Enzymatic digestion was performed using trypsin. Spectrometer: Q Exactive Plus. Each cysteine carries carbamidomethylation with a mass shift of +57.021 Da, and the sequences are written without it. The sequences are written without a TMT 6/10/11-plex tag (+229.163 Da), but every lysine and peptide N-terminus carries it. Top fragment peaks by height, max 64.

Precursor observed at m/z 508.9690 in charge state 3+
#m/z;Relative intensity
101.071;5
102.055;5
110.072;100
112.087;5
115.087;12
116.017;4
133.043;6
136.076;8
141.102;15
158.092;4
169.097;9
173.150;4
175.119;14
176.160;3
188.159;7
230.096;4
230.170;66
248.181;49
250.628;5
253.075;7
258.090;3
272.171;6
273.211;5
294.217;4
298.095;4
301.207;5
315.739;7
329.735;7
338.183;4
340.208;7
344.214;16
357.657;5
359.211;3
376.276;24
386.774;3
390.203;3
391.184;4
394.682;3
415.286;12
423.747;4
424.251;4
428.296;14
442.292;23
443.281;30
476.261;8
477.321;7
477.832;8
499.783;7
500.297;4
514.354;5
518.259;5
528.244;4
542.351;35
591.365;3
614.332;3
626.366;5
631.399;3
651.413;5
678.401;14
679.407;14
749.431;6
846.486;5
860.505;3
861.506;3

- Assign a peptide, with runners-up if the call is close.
    NVVHPASNTK (firm, 99%)

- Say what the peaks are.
  m/z 110.07: imm(H)
m/z 230.17: tag ion
m/z 542.35: b3
m/z 443.28: b2
m/z 376.28: y1
m/z 344.21: b1
m/z 141.10: internal-PA-CO
m/z 679.41: b4
m/z 678.40: y4
m/z 415.29: a2
m/z 169.10: internal-PA
m/z 477.32: y2
m/z 340.21: b4++
m/z 749.43: y5
m/z 846.49: y6
m/z 651.41: a4
m/z 514.35: a3
m/z 424.25: b6++
m/z 423.75: y6++
m/z 591.37: y3

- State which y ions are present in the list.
  y1, y2, y3, y4, y5 and y6.

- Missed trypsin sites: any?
  None.